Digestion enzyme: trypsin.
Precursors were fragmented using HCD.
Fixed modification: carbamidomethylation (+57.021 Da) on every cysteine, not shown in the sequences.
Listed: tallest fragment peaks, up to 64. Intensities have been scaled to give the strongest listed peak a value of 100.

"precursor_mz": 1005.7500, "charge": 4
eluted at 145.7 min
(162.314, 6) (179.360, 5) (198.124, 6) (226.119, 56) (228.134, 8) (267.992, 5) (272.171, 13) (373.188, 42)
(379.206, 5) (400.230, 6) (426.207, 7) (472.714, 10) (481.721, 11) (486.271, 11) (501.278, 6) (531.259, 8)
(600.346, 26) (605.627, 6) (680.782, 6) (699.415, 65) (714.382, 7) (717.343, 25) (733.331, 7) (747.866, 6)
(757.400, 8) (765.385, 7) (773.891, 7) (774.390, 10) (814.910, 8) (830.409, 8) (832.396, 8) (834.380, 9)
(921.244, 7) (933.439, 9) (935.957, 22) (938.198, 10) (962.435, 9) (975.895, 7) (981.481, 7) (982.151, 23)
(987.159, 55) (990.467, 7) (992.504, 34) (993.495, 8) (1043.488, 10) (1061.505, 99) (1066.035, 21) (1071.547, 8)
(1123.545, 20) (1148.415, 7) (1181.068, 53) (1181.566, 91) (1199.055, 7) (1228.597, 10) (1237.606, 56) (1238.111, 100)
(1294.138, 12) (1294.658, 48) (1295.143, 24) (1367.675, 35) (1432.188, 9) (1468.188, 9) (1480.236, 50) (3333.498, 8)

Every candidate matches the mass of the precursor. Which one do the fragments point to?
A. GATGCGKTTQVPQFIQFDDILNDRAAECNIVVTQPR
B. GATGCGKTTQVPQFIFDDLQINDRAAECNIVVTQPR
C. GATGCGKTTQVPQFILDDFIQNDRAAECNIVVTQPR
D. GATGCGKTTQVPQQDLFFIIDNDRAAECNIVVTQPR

Candidate C: GATGCGKTTQVPQFILDDFIQNDRAAECNIVVTQPR.

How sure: very strong
Annotation:
272.171 → y2
400.230 → y3
501.278 → y4
600.346 → y5
699.415 → y6
757.400 → y13^2
814.910 → y14^2
935.957 → y16^2
992.504 → y17^2
1066.035 → y18^2
1123.545 → y19^2
1181.068 → y20^2
1237.606 → y21^2
1294.138 → y22^2
1480.236 → y25^2
987.159 → y25^3
733.331 → b8
834.380 → b9
962.435 → b10
481.721 → b10^2
1061.505 → b11
531.259 → b11^2
717.343 → b14^2
773.891 → b15^2
1367.675 → b25^2
1228.597 → y21-H2O^2
472.714 → b10-H2O^2
1043.488 → b11-H2O
765.385 → b15-NH3^2
198.124 → int PQ-CO
226.119 → int PQ
228.134 → int QV
373.188 → int PQF
486.271 → int PQFI
714.382 → int PQFILD
774.390 → b15^2 M+1
1181.566 → y20^2 M+1
1238.111 → y21^2 M+1